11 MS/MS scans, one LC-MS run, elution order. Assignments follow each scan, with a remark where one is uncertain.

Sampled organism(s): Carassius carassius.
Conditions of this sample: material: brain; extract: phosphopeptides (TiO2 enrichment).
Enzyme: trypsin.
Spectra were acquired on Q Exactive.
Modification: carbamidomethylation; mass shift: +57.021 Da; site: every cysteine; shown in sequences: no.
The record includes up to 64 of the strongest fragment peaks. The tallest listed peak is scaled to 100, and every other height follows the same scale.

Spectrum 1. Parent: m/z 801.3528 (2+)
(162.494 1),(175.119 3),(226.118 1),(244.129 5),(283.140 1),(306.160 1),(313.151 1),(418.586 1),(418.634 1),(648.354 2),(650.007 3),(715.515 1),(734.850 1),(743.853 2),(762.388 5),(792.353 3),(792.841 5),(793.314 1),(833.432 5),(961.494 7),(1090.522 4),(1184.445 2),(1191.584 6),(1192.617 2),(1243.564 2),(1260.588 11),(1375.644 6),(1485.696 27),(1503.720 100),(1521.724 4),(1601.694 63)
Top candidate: KDS(ph)TEQANTQLMR
Chance of being right: 95%
What each peak is:
p 1601.694
y11-H3PO4 1260.588
y8 961.494
y10 1191.584
y12-H3PO4 1375.644
p-NH3 2+ 792.841
y7 833.432
b2 244.129
y6 762.388
y9 1090.522
p-H2O 2+ 792.353
y1 175.119
y5 648.354
b2-H2O 226.118
y2 306.160
b3-H3PO4 313.151

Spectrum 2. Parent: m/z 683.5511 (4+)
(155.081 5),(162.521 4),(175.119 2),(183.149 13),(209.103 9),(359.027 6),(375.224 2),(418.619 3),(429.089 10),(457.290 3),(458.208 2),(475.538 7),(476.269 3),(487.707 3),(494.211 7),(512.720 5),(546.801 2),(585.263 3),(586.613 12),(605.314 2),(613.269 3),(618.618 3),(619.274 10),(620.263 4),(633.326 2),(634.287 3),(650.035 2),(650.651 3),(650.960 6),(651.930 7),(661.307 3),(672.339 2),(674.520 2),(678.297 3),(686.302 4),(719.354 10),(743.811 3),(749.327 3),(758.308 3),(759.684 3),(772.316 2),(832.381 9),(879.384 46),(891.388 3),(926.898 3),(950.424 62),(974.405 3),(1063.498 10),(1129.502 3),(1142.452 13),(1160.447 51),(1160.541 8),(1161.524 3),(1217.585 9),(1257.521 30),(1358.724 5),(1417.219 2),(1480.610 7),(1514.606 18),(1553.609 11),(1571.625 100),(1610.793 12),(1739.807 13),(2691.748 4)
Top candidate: KGGDKEDEDEGPPCGPIACNETVEK
Chance of being right: 99%
What each peak is:
b15 1571.625
y8 950.424
y7 879.384
b12 1257.521
b14 1514.606
b11-H2O 1142.452
b15-H2O 1553.609
y6 719.354
y9 1063.498
y11 1217.585
GP internal 155.081
b12-H2O 2+ 620.263
b18 2+ 926.898
b17 2+ 891.388
b9 2+ 487.707
y4 476.269
b9 974.405
y3 375.224
y5 605.314

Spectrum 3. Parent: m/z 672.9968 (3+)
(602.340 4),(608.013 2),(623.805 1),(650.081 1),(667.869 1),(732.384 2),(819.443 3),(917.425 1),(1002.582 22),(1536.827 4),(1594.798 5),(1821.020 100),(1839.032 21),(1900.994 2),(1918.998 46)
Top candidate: RKPT(ph)VS(ph)ADGRLPFSVAR
Chance of being right: 55%
What each peak is:
y9 1002.582
b8-H3PO4 917.425

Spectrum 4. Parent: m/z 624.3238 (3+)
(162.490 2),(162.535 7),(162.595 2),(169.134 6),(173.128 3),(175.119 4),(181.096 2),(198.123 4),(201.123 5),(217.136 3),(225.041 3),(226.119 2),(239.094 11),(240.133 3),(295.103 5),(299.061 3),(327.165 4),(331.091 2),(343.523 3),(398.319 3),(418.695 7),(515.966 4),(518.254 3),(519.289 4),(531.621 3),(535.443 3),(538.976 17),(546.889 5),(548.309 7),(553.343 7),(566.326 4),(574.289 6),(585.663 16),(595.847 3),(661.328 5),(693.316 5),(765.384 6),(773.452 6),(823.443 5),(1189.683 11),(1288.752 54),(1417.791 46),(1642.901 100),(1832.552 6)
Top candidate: AS(ph)SKEVFYVARPPLAR
Chance of being right: 55%
Not ruled out: ASS(ph)KEVFYVARPPLAR, probability 35%
What each peak is, assuming the first:
y11 1288.752
y12 1417.791
y10 1189.683
y5 553.343
y13 2+ 773.452
y13 3+ 515.966
y1 175.119

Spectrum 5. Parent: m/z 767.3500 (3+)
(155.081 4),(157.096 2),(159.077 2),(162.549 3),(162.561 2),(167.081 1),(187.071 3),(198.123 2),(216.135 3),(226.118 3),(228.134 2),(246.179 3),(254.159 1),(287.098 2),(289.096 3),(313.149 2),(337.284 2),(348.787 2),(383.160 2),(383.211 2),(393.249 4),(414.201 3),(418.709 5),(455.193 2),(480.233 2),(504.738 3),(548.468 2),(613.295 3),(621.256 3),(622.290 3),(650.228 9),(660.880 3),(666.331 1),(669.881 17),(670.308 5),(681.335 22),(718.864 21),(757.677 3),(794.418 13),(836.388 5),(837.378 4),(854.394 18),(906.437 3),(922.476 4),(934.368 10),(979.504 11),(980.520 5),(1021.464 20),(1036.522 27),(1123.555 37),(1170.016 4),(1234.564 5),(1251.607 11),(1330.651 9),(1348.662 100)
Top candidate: SKS(ph)VDGGGPSPGASGGQLCQFVK
Chance of being right: 65%
Not ruled out: S(ph)KSVDGGGPSPGASGGQLCQFVK, probability 30%
What each peak is, assuming the first:
y13 1348.662
y10 1123.555
y9 1036.522
y5 681.335
b10-H3PO4 854.394
y6 794.418
y12 1251.607
y8 979.504
b10-H2O 934.368
y13-H2O 1330.651
b8-H3PO4 670.308
y3 393.249
y7 922.476
GP internal 155.081
CQ internal 289.096
y2 246.179
PGA internal 226.118
b12-H3PO4 2+ 504.738
b2 216.135
b7-H3PO4 613.295
SPGA internal 313.149
DGGG internal 287.098
b2-H2O 198.123
AS internal 159.077
y13-NH3 2+ 666.331

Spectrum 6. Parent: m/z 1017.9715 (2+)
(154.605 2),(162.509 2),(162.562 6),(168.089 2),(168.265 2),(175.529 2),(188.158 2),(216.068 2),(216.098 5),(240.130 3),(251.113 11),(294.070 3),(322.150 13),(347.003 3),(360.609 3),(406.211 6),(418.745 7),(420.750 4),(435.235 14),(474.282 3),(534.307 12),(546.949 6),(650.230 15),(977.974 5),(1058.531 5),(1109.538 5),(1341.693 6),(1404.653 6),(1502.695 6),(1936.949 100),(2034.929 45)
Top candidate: (ac)-AHALVKQES(ph)VEWEMQK
Chance of being right: 90%
What each peak is:
p 2034.929
b4 435.235
b3 322.150
b5 534.307
b2 251.113
y3 406.211

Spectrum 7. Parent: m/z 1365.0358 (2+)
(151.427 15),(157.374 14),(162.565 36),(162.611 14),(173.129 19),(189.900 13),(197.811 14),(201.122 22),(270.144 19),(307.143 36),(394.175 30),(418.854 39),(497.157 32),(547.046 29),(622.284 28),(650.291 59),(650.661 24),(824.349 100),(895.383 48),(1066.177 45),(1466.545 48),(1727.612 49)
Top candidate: SLSITQDQEYES(ph)DEEASDDLSCK
Chance of being right: 75%
Not ruled out: SLSITQDQEY(ph)ESDEEASDDLSCK, probability 10%
What each peak is, assuming the first:
y7 824.349
y14 1727.612
y13-H3PO4 1466.545
y8 895.383
y2 307.143
y3 394.175
y5 622.284
b2 201.122
b3-H2O 270.144
a2 173.129

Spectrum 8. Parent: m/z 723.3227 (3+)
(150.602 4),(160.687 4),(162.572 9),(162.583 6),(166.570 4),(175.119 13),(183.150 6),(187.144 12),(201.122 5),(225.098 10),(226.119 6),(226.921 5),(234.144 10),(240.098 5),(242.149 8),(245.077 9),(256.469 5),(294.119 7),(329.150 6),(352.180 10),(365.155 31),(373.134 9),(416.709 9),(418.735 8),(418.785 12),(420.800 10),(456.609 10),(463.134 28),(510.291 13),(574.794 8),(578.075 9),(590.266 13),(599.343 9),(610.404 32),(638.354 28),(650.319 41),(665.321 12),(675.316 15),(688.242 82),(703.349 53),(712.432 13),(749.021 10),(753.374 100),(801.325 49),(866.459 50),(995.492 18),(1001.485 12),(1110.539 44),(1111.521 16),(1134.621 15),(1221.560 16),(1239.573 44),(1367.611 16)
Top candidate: SHS(ph)APQIQEDEIDQYLSK
Chance of being right: 85%
Not ruled out: S(ph)HSAPQIQEDEIDQYLSK, probability 15%
What each peak is, assuming the first:
y6 753.374
b6 688.242
b7-H3PO4 703.349
y7 866.459
b7 801.325
y9 1110.539
y10 1239.573
b4-H3PO4 365.155
y5 638.354
b4 463.134
y8 995.492
y11 1367.611
y10-H2O 1221.560
y11-H2O 2+ 675.316
b6-H3PO4 590.266
y4 510.291
y2 234.144
b7-H3PO4 2+ 352.180
b2 225.098
ED internal 245.077
QED internal 373.134
QI internal 242.149
b3-H3PO4 294.119
PQ internal 226.119
LS internal 201.122

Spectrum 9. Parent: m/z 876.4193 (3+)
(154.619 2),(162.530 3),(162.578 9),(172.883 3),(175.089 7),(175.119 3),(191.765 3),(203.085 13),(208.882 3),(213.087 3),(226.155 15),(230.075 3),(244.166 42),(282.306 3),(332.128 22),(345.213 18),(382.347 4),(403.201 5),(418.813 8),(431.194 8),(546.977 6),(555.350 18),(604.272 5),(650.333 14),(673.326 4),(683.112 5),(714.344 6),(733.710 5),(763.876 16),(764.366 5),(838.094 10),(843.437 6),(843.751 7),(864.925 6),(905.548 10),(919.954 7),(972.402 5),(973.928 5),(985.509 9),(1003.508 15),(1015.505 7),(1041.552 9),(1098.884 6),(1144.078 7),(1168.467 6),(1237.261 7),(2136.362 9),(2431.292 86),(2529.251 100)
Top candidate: MAEVELKDVAGKDAS(ph)PAIS(ph)PLTPK
Chance of being right: 90%
What each peak is:
y2 244.166
b3 332.128
y3 345.213
y5 555.350
b15-H3PO4 2+ 763.876
y2-H2O 226.155
b2 203.085
y9-H3PO4 905.548
y9-H2O 985.509
b4 431.194
b9 1015.505
a2 175.089
y17-H3PO4 2+ 864.925
a4 403.201
b6 673.326

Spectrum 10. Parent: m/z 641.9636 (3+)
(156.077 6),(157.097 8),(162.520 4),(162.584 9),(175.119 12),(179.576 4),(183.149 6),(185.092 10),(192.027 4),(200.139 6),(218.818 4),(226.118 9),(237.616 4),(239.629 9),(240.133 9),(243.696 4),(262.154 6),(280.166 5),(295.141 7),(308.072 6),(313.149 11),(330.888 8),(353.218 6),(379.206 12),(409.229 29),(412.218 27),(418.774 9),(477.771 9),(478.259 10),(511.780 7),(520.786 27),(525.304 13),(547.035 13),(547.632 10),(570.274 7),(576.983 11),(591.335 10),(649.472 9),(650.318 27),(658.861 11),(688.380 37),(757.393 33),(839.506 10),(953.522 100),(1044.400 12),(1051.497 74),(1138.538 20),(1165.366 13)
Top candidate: SPQVLYSPVS(ph)PLS(ph)PHR
Chance of being right: 75%
Not ruled out: SPQVLY(ph)SPVSPLS(ph)PHR, probability 15%
What each peak is, assuming the first:
b9-H2O 953.522
y9-H3PO4 1051.497
b6 688.380
b7-H2O 757.393
y3 409.229
b4 412.218
b10 1138.538
b5 525.304
y1 175.119
b3 313.149
b2 185.092
y5-H3PO4 591.335
y4-H3PO4 478.259
y4-H3PO4 2+ 239.629
PQ internal 226.118
a2 157.097
b3-H2O 295.141

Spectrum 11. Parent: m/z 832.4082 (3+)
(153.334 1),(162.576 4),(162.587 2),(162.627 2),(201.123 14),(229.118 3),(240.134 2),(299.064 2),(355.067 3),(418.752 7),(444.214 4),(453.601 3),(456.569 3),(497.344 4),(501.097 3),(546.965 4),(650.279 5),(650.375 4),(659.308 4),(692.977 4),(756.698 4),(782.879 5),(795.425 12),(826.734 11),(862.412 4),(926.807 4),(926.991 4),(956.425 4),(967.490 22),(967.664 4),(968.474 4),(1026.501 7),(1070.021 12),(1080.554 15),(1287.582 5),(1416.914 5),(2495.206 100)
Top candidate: DLQSAEKEEQEKLGDICFSLR
Chance of being right: 90%
What each peak is:
p 2495.206
y9 1080.554
a2 201.123
y6 795.425
y18 2+ 1070.021
p-NH3 3+ 826.734
y17 2+ 1026.501
b11 1287.582
y14 2+ 862.412
b4 444.214
b2 229.118